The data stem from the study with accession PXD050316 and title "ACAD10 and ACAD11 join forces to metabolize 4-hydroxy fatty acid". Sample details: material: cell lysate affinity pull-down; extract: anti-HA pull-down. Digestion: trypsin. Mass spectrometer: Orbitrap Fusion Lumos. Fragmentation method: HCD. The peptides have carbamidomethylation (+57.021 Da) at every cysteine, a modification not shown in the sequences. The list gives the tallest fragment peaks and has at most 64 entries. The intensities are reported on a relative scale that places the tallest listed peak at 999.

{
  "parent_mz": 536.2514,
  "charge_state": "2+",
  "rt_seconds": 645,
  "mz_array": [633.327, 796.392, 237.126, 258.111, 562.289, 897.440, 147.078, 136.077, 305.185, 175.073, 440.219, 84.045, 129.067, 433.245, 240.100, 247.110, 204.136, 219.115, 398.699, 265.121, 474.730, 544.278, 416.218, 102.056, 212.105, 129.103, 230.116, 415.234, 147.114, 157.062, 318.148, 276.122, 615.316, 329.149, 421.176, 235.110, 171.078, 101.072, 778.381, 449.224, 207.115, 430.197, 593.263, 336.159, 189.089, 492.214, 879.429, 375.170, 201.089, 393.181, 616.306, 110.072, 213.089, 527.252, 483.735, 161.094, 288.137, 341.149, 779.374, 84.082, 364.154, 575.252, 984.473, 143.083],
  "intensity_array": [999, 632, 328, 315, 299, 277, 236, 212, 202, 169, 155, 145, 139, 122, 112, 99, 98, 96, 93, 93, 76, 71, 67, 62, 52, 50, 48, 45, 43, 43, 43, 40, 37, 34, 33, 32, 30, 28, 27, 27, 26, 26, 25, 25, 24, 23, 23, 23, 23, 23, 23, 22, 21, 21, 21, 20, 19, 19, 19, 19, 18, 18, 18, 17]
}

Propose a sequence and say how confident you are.
#1 SSTYAEQTGK	99%

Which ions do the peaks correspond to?
84.05 (immonium E-H2O) | 84.08 (immonium K-NH3) | 101.07 (immonium Q) | 102.06 (immonium E) | 129.10 (y1-H2O) | 136.08 (immonium Y) | 147.08 (a2) | 147.11 (y1) | 157.06 (b2-H2O) | 161.09 (int(ST-CO)) | 171.08 (int(ST-H2O)) | 175.07 (b2) | 189.09 (int(ST)) | 201.09 (int(AE)) | 204.14 (y2) | 207.12 (int(YA-CO)) | 212.11 (int(QT-H2O)) | 230.12 (int(QT)) | 235.11 (int(YA)) | 237.13 (int(TY-CO)) | 247.11 (int(TY-H2O)) | 258.11 (b3-H2O) | 265.12 (int(TY)) | 276.12 (b3) | 305.19 (y3) | 318.15 (int(TYA-H2O)) | 329.15 (int(AEQ)) | 336.16 (int(TYA)) | 364.15 (int(YAE)) | 398.70 (y7++) | 415.23 (y4-H2O) | 416.22 (y4-NH3) | 421.18 (b4-H2O) | 430.20 (int(AEQT)) | 433.25 (y4) | 440.22 (y8-H2O++) | 449.22 (y8++) | 483.74 (y9-H2O++) | 492.21 (b5-H2O) | 527.25 (precursor-H2O++) | 544.28 (y5-H2O) | 562.29 (y5) | 615.32 (y6-H2O) | 616.31 (y6-NH3) | 633.33 (y6) | 778.38 (y7-H2O) | 796.39 (y7) | 879.43 (y8-H2O) | 897.44 (y8) | 984.47 (y9)

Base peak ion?
The signal at m/z 633.327 is annotated y6: the last 6 residues (AEQTGK), charge 1+.